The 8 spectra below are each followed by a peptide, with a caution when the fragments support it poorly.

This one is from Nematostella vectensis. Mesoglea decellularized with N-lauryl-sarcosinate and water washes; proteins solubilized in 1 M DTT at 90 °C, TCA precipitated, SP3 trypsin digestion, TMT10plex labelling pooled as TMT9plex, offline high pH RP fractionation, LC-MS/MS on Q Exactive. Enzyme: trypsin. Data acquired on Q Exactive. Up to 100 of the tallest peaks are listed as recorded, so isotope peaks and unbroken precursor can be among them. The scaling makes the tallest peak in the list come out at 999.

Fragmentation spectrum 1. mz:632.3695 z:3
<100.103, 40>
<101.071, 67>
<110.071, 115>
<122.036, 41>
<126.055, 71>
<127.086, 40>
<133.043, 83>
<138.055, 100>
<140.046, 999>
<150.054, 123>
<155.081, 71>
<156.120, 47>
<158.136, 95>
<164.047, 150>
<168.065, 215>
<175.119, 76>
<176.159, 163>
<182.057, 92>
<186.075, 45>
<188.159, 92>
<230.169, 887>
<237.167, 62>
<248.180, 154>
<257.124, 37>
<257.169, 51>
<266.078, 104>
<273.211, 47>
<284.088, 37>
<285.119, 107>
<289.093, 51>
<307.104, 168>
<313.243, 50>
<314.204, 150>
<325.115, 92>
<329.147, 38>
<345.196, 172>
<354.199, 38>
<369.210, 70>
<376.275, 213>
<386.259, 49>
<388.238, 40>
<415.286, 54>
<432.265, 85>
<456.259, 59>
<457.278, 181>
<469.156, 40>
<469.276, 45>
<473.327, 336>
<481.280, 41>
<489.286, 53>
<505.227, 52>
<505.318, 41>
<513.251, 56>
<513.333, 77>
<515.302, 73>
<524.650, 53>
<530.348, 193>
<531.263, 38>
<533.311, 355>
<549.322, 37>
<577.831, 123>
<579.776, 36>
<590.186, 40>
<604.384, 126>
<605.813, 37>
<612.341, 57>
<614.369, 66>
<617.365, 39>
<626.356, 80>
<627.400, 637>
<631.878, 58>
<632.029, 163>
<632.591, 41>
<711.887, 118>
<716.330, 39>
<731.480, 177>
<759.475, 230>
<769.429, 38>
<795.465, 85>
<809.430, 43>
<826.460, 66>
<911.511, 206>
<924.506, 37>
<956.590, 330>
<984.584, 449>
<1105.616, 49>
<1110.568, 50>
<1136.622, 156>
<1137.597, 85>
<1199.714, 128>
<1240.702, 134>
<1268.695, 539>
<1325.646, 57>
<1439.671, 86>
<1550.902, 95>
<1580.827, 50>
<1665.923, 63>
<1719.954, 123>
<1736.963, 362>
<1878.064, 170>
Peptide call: (tmt)-DGK(tmt)PGAP(ox)GNPGPK(tmt)
Probability: 90%
Other possibilities: none close
Matched peaks: 230.169 is cleaved tag, 627.400 is y4, 1268.695 is b9, 984.584 is b6, 473.327 is y2, 956.590 is a6, 759.475 is b3, 376.275 is y1, 911.511 is y7, 530.348 is y3, 457.278 is b5^2+, 731.480 is a3, 345.196 is b1, 1136.622 is y10, 314.204 is y4^2+, 1240.702 is a9, 577.831 is b8^2+, 711.887 is b11^2+, 285.119 is internal P(ox)GN, 1550.902 is y12, 237.167 is y2^2+, 456.259 is y7^2+, 549.322 is b7^2+

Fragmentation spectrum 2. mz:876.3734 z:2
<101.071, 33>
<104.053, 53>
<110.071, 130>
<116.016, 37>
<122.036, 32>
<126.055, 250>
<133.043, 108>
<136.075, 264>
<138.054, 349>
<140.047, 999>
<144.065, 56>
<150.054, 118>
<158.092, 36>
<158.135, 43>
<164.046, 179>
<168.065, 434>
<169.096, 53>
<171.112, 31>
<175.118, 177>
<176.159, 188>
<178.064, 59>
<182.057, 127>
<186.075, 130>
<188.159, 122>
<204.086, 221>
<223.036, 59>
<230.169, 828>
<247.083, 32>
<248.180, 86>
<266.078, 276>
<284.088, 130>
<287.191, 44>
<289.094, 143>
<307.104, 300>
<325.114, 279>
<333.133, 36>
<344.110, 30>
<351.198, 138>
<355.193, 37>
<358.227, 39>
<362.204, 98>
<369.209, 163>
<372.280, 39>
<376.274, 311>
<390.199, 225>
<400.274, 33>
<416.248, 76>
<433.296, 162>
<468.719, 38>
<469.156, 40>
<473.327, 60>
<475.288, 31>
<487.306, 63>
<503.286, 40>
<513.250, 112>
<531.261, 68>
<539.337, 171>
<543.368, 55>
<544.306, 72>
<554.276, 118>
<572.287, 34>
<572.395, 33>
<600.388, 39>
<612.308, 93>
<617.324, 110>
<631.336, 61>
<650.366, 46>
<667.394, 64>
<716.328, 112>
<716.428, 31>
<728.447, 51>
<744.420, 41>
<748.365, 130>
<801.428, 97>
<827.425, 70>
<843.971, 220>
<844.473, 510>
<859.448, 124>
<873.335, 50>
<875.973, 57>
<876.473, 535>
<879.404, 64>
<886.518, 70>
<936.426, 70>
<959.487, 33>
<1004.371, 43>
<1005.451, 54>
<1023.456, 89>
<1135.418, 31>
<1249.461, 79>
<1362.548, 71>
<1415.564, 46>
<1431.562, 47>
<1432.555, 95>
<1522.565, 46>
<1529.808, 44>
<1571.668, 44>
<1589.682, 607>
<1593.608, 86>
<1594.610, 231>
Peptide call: (tmt)-C(cam)INMMGSYAC(cam)RC(cam)
Probability: 85%
Other possibilities: something unlisted (15%)
Matched peaks: 230.169 is cleaved tag, 136.075 is imm. Y, 390.199 is b1, 748.365 is b4, 617.324 is b3, 133.043 is imm. C(cam), 362.204 is a1, 1023.456 is b7, 1249.461 is y10, 1362.548 is y11, 936.426 is b6, 879.404 is b5, 1005.451 is b7-H2O, 104.053 is imm. M, 873.335 is y7, 1004.371 is y8, 503.286 is b2, 475.288 is a2, 1135.418 is y9

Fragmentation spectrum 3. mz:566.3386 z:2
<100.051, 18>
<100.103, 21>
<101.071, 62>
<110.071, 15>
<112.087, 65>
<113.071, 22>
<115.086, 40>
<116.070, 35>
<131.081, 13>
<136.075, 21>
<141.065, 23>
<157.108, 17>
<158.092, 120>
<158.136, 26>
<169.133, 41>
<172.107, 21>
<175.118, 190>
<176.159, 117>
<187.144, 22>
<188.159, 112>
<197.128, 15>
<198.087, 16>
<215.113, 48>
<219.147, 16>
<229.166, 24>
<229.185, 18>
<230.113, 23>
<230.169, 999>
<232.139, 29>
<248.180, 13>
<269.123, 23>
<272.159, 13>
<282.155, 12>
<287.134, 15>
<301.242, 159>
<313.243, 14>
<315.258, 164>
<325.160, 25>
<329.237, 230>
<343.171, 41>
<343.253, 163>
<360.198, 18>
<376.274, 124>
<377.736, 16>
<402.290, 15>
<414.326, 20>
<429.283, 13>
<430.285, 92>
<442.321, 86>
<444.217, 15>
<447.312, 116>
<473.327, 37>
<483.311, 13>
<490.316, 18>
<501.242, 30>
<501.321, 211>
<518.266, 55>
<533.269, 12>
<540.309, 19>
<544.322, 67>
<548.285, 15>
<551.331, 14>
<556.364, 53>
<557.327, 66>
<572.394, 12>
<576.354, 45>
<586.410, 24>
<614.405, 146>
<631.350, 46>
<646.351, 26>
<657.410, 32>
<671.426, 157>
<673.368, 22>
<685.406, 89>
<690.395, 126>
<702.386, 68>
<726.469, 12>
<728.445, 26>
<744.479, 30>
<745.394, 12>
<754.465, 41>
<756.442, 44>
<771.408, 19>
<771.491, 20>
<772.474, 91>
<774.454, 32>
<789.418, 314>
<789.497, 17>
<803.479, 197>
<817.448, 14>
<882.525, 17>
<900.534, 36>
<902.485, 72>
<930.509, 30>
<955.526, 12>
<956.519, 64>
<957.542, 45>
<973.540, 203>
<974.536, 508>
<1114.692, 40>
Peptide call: (tmt)-VTAIGTQGR
Probability: 75%
Other possibilities: something unlisted (25%)
Matched peaks: 230.169 is cleaved tag, 329.237 is b1, 501.321 is b3, 175.118 is y1, 301.242 is a1, 671.426 is b5, 614.405 is b4, 158.092 is y1-NH3, 430.285 is b2, 772.474 is b6, 702.386 is y7, 557.327 is p-H2O^2+, 112.087 is imm. R-NH3, 101.071 is imm. Q, 518.266 is y5, 215.113 is y2-NH3, 631.350 is y6, 343.171 is y3-NH3, 754.465 is b6-H2O, 473.327 is a3, 900.534 is b7, 501.242 is y5-NH3, 744.479 is a6, 232.139 is y2, 586.410 is a4, 269.123 is internal GTQ-H2O, 360.198 is y3, 882.525 is b7-H2O, 157.108 is y1-H2O, 402.290 is a2, 287.134 is internal GTQ, 444.217 is y4-NH3, 483.311 is b3-H2O, 272.159 is internal IGT

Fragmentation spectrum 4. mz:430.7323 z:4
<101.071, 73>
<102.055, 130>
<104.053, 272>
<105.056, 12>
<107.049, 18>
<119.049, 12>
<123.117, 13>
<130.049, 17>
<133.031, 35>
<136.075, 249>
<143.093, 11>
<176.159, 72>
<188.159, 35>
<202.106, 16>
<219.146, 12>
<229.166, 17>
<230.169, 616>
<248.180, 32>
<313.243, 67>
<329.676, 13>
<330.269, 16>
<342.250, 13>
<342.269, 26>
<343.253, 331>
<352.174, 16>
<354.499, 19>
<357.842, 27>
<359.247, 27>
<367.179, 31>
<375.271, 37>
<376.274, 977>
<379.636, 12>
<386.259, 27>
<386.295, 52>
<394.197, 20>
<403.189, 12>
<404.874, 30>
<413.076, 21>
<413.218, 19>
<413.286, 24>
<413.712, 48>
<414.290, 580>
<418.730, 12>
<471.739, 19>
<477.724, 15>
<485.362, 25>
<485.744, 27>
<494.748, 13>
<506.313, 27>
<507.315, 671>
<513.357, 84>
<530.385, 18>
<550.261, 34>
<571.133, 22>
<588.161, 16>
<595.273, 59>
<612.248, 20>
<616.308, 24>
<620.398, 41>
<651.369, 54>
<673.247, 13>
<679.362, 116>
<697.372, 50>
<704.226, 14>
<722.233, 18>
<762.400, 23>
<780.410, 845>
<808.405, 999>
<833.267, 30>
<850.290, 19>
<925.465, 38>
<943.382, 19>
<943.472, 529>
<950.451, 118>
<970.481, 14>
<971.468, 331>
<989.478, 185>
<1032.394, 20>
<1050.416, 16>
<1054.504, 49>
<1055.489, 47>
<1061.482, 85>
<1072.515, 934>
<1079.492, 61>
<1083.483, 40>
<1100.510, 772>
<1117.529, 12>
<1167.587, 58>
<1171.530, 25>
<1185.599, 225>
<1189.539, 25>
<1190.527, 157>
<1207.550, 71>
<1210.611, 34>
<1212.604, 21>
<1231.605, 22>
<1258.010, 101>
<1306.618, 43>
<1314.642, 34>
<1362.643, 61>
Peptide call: (tmt)-IAVQEYEIMK(tmt) and a calcium ion in place of two protons (+37.947 Da), position not fixed by the fragments
Probability: 90%
Other possibilities: none close
Matched peaks: 376.274 is y1, 1072.515 is a7, 1100.510 is b7, 507.315 is y2, 230.169 is cleaved tag, 414.290 is b2, 343.253 is b1, 104.053 is imm. M, 136.075 is imm. Y, 1190.527 is y7-NH3, 102.055 is imm. E, 950.451 is y5, 1061.482 is y6-H2O, 513.357 is b3, 101.071 is imm. Q, 1207.550 is y7, 1079.492 is y6, 595.273 is y7-H2O^2+, 386.295 is a2, 1306.618 is y8, 620.398 is y3, 1083.483 is b7-NH3, 359.247 is y1-NH3, 1189.539 is y7-H2O, 485.362 is a3, 394.197 is y4^2+, 588.161 is internal QEYE(ca), 105.056 is imm. M M+1

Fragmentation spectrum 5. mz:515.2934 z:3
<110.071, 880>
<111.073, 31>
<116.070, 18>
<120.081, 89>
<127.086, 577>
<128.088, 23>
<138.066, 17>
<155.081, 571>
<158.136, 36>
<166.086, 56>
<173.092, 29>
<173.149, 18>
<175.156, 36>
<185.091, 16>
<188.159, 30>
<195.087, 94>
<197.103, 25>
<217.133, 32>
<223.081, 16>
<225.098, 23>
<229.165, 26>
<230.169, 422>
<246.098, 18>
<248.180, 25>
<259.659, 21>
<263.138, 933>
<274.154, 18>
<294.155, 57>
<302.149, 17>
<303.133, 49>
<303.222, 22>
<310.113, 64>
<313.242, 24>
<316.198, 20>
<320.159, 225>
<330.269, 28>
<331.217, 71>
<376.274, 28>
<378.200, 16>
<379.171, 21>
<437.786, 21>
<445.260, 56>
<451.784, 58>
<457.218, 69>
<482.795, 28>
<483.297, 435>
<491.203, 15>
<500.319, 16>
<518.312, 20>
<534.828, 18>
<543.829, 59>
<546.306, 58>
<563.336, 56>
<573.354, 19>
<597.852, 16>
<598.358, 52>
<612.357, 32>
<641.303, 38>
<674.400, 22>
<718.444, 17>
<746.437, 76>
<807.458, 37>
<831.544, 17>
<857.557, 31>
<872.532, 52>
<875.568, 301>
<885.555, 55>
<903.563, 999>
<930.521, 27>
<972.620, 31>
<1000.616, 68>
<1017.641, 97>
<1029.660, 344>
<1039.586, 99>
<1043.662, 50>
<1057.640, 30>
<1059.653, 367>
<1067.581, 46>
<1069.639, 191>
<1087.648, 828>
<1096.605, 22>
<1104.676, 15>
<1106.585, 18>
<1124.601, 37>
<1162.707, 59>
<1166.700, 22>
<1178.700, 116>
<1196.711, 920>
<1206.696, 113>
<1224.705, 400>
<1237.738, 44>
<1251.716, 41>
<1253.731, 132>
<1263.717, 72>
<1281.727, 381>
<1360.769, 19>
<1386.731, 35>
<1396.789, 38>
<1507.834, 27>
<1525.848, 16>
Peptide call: (tmt)-TNTK(tmt)PSHGPF
Probability: 99%
Other possibilities: none close
Matched peaks: 903.563 is b4, 263.138 is y2, 1196.711 is a7, 110.071 is imm. H, 1087.648 is b6, 127.086 is internal GP-CO, 155.081 is internal GP, 230.169 is cleaved tag, 1224.705 is b7, 1281.727 is b8, 1059.653 is a6, 875.568 is a4, 320.159 is y3, 1069.639 is b6-H2O, 1253.731 is a8, 1206.696 is b7-H2O, 195.087 is internal HG, 120.081 is imm. F, 1263.717 is b8-H2O, 331.217 is b1, 457.218 is y4, 1000.616 is b5, 546.306 is b3, 445.260 is b2, 166.086 is y1, 885.555 is b4-H2O, 641.303 is y6, 111.073 is imm. H M+1, 972.620 is a5, 197.103 is internal SH-CO, 225.098 is internal SH, 128.088 is internal GP-CO M+1, 303.222 is a1, 379.171 is internal PSHG, 518.312 is a3, 1360.769 is b9-H2O, 573.354 is internal NTK(tmt), 302.149 is y3-H2O, 185.091 is internal PS

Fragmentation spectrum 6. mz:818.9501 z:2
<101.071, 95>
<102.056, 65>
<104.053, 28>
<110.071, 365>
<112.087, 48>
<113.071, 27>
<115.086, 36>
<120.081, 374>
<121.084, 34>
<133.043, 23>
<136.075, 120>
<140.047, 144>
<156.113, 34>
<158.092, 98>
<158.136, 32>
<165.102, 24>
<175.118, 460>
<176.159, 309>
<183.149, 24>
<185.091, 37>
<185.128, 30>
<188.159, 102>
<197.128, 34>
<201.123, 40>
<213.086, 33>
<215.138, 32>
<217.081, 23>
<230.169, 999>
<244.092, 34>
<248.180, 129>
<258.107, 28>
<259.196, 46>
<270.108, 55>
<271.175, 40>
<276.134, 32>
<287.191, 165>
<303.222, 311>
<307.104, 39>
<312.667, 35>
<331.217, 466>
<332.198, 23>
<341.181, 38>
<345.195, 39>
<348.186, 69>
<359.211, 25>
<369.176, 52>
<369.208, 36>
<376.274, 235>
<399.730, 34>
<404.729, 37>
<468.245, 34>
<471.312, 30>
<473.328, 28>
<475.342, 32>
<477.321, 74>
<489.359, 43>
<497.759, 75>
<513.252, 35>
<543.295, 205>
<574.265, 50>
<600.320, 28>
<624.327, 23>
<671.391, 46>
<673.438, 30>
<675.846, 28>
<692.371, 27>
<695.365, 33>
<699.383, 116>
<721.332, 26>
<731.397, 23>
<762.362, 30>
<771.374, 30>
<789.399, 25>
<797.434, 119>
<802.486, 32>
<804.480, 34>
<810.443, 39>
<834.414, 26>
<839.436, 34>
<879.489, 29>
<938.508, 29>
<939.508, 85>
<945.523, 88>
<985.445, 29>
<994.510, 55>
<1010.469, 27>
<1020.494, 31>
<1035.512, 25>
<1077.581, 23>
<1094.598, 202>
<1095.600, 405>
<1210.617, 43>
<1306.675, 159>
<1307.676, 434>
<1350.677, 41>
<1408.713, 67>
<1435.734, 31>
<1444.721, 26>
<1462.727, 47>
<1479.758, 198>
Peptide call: (tmt)-TPN(deam)GVVFFQELR
Probability: 98%
Other possibilities: none close
Matched peaks: 230.169 is cleaved tag, 331.217 is b1, 175.118 is y1, 120.081 is imm. F, 303.222 is a1, 543.295 is b3, 1094.598 is y9, 1306.675 is y11, 699.383 is b5, 158.092 is y1-NH3, 101.071 is imm. Q, 945.523 is b7, 270.108 is internal PN(deam)G, 369.176 is internal PN(deam)GV, 112.087 is imm. R-NH3, 671.391 is a5, 271.175 is y2-NH3, 121.084 is imm. F M+1, 839.436 is y6, 468.245 is internal PN(deam)GVV, 938.508 is y7, 600.320 is b4, 692.371 is y5, 1077.581 is y9-NH3

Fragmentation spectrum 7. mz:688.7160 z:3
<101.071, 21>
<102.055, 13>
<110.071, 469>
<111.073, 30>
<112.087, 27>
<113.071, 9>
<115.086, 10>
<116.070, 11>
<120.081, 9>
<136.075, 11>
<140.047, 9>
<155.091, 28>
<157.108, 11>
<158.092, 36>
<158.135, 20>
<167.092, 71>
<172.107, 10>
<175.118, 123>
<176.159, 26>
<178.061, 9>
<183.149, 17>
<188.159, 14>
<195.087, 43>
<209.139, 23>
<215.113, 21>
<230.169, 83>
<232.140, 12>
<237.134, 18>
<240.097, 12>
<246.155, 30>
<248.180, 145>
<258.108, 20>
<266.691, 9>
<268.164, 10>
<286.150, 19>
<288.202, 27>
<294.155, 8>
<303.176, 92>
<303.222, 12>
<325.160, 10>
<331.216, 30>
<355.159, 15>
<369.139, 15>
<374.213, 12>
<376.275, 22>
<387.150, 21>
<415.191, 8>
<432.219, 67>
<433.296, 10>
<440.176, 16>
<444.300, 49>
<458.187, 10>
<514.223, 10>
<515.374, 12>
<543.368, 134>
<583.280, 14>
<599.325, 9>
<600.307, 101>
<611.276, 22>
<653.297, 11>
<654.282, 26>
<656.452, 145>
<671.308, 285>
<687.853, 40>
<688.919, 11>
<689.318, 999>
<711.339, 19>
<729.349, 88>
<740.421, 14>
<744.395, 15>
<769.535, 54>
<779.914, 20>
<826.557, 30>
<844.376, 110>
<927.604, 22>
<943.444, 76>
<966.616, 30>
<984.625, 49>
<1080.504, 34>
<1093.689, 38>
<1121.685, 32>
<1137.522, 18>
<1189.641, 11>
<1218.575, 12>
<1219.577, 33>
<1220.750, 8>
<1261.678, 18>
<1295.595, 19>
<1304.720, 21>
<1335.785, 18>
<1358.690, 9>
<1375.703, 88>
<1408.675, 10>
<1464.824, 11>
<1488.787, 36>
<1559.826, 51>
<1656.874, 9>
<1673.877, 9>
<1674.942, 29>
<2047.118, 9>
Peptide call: (tmt)-TLVIIGTGHVDEPQ(deam)QAR
Probability: 85%
Other possibilities: (tmt)-TLVIIGTGHVDEPQQ(deam)AR (10%)
Matched peaks (best match): 110.071 is imm. H, 656.452 is b4, 543.368 is b3, 175.118 is y1, 844.376 is y7, 600.307 is y5, 729.349 is y6, 230.169 is cleaved tag, 943.444 is y8, 167.092 is internal GH-CO, 769.535 is b5, 984.625 is b8, 444.300 is b2, 195.087 is internal GH, 1093.689 is a9, 158.092 is y1-NH3, 1080.504 is y9, 1121.685 is b9, 246.155 is y2, 826.557 is b6, 111.073 is imm. H M+1, 331.216 is b1, 966.616 is b8-H2O, 112.087 is imm. R-NH3, 209.139 is internal HV-CO, 927.604 is b7, 611.276 is y11-NH3^2+, 101.071 is imm. Q, 258.108 is internal Q(deam)Q, 1295.595 is y12, 711.339 is y6-H2O, 1335.785 is b11, 237.134 is internal HV, 1137.522 is y10, 355.159 is internal PQ(deam)Q, 583.280 is y5-NH3, 102.055 is imm. E, 374.213 is y3, 515.374 is a3, 303.222 is a1, 1464.824 is b12, 157.108 is y1-H2O, 1408.675 is y13, 1673.877 is b14-NH3, 1220.750 is b10, 294.155 is internal GHV

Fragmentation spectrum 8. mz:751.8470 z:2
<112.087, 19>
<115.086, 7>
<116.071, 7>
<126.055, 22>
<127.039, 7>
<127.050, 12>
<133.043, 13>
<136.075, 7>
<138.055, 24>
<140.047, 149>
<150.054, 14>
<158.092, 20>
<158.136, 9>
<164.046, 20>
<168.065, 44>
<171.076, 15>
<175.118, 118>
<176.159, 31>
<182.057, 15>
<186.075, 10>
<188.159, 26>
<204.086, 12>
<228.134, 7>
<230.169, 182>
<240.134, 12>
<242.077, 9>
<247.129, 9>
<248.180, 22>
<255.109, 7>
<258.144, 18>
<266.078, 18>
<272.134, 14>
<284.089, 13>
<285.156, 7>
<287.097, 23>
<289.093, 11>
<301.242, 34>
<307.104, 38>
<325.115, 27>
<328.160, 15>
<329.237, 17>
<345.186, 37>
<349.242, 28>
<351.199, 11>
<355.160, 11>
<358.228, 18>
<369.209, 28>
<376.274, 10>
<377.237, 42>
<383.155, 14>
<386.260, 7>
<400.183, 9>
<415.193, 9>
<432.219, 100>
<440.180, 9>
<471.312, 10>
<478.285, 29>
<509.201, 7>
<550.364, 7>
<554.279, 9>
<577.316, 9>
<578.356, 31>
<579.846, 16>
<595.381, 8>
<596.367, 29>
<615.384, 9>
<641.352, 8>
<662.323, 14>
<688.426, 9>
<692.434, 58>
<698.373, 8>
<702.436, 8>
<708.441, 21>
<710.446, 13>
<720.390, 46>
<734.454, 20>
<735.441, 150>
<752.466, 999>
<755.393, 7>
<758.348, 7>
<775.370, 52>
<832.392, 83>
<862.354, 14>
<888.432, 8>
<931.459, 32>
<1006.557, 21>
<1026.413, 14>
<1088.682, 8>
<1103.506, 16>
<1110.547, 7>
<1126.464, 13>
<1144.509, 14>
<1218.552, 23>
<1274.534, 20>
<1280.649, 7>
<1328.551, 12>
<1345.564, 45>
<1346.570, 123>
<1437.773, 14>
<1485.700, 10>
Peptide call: (tmt)-FTYGGC(cam)GGNANR
Probability: 60%
Other possibilities: something unlisted (40%)
Matched peaks: 230.169 is cleaved tag, 175.118 is y1, 377.237 is b1, 478.285 is b2, 349.242 is a1, 158.092 is y1-NH3, 112.087 is imm. R-NH3, 862.354 is y9, 272.134 is y2-NH3, 133.043 is imm. C(cam), 1126.464 is y11, 698.373 is b4, 641.352 is b3, 755.393 is b5, 136.075 is imm. Y